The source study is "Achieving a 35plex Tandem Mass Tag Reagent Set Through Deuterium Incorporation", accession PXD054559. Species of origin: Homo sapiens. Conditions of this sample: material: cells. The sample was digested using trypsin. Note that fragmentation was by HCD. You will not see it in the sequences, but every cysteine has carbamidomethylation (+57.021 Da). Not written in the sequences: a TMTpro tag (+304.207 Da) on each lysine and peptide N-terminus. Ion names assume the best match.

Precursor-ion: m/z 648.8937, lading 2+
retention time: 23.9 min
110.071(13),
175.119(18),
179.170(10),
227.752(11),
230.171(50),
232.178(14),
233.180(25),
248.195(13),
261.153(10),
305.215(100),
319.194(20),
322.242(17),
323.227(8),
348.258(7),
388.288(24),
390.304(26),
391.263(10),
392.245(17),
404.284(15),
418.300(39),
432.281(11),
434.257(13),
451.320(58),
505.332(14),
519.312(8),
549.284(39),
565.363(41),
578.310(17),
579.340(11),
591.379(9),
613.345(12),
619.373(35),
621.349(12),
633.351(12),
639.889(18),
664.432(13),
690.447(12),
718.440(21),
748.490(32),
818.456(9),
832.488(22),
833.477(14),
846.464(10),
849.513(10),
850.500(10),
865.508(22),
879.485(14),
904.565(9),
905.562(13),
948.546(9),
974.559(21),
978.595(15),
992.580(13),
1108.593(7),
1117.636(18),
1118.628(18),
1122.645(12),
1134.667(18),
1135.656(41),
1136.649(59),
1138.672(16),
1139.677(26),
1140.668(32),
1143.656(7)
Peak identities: {"305.215": "cleaved tag", "348.258": "a(1)", "451.320": "y(1)", "565.363": "y(2)", "633.351": "b(4)", "639.889": "precursor-H2O++", "664.432": "y(3)", "718.440": "y(4)-NH3", "832.488": "y(5)-H2O", "833.477": "y(5)-NH3", "846.464": "b(6)", "850.500": "y(5)"}
Putative peptide: AADAVNK
Match confidence: fair